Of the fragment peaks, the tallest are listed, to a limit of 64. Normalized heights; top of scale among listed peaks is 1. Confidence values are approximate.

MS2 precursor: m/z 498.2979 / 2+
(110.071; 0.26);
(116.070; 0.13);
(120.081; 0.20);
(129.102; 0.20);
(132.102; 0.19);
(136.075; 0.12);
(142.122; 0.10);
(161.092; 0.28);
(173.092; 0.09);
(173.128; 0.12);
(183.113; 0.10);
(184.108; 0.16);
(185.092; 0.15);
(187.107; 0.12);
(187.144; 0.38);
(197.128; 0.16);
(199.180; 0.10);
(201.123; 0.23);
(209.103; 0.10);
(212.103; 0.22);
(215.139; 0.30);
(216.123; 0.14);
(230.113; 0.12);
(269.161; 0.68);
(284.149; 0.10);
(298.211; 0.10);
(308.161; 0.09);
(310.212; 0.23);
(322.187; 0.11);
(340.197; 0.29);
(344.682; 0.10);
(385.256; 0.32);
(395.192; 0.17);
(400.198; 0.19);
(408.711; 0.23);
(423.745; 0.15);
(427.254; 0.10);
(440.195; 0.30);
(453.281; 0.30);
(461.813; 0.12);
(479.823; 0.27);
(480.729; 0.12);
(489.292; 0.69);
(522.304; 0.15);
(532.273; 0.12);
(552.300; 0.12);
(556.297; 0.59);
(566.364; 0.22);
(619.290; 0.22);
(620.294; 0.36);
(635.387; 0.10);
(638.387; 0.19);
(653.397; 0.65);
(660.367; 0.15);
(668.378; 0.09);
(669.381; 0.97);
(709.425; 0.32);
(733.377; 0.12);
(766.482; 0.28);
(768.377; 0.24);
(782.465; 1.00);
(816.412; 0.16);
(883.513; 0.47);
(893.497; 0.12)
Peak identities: 132.102 y1+ +L | 269.161 y2+ +H | 340.197 y3+ +A | 453.281 y4+ +L | 566.364 y5+ +L | 653.397 y6+ +S | 766.482 y7+ +I | 230.113 b2+ +QT | 322.187 y3-H2O+ | 635.387 y6-H2O+ | 212.103 b2-H2O+ | 638.387 b6-H2O+ | 709.425 b7-H2O+ | 423.745 b8-H2O++ | 489.292 prec-H2O++ | 298.211 int LLA | 110.071 immonium H
Ranking:
  QTISLLAHL - 99%
Theoretical neutral mass: 994.5811 Da
Precursor mass error: +0.1 ppm
Explained intensity: 32%
Bond coverage: 7 of 8
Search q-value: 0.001
Protein match: Helicase SRCAP (SRCAP, Q6ZRS2)
Taxon: Homo sapiens
Neutral mass: 994.581 Da

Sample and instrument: The specimen is from Homo sapiens. Sample details: extract: HLA-I bound peptides (immunoprecipitation). The peptides were measured without protease digestion. Acquired on Orbitrap Fusion Lumos with HCD.